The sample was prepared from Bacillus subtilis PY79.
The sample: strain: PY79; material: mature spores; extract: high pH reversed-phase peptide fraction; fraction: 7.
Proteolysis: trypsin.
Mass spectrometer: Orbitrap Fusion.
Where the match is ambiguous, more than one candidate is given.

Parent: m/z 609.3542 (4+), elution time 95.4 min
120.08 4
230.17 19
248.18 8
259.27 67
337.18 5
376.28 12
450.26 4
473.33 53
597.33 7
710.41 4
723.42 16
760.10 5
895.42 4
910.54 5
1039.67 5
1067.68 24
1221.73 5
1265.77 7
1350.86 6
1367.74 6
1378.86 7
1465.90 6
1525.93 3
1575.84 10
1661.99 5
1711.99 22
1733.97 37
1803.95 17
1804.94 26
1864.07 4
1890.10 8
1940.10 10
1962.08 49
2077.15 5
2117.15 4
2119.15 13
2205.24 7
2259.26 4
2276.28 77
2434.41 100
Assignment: [TMT6plex]-GYFIK[TMT6plex]PTIFADLDPK[TMT6plex] + a sodium ion in place of a proton (+21.982 Da) (site open) - 90%
Protein: 1-pyrroline-5-carboxylate dehydrogenase 2 (putC, P94391)
Position in protein: 395-409
Measured neutral mass: 2433.388 Da
Marked peaks: imm(F) at 120.08 | cleaved tag at 230.17 | y1 at 376.28 | b2 at 450.26 | y2 at 473.33 | b3 at 597.33 | b4 at 710.41 | y12-H2O++ at 910.54 | a5 at 1039.67 | b5 at 1067.68 | b7 at 1265.77 | a8 at 1350.86 | y10 at 1367.74 | b8 at 1378.86 | b9 at 1525.93 | b11 at 1733.97 | b13 at 1962.08 | precursor at 2434.41